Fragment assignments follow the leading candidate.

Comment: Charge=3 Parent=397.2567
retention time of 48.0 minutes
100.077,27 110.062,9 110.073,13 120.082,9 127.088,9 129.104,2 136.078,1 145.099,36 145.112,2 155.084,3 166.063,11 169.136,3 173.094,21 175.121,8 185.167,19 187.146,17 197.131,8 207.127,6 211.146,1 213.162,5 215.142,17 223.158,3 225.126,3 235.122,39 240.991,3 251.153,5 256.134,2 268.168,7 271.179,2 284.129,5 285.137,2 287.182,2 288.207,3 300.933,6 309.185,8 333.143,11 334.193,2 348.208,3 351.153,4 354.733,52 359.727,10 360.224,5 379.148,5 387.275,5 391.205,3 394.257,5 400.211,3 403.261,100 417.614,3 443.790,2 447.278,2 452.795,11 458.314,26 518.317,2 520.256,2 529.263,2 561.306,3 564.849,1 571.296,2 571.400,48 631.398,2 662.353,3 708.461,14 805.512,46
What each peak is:
175.121	y1 +R
288.207	y2 +I
387.275	y3 +V
458.314	y4 +A
571.400	y5 +L
708.461	y6 +H
354.733	y6++
805.512	y7 +P
403.261	y7++
452.795	y8++ +V
173.094	b2 +AT
271.179	y2-NH3
155.084	b2-H2O
268.168	b3-H2O
145.099	a2
169.136	internal VP-CO
185.167	internal LV-CO
187.146	internal TL-CO
197.131	internal VP
207.127	internal PH-CO
213.162	internal LV
215.142	internal TL
223.158	internal HL-CO
235.122	internal PH
251.153	internal HL
334.193	internal VPH
348.208	internal PHL
447.278	internal LVPH
518.317	internal PHLAV
631.398	internal PHLAVI
110.073	immonium H
Putative IDs:
1) ATLVPHLAVIR 99%
Chemical formula: C55H96N16O13
Precursor mass error: +11.7 ppm
Intensity explained: 76%
Cleavages seen: 9 of 10
Protein match: Homoserine kinase (thrB, A0AB35G0P6)
Protein positions: 221-231
Order not shown by the fragments: A1-T2

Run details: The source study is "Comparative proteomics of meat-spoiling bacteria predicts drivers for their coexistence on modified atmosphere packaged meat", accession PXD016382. Sample conditions: material: bacterial cells; medium: meat simulation medium; time: exponential growth phase. The sample was digested using trypsin. Instrument and fragmentation method: Q Exactive HF-X, HCD.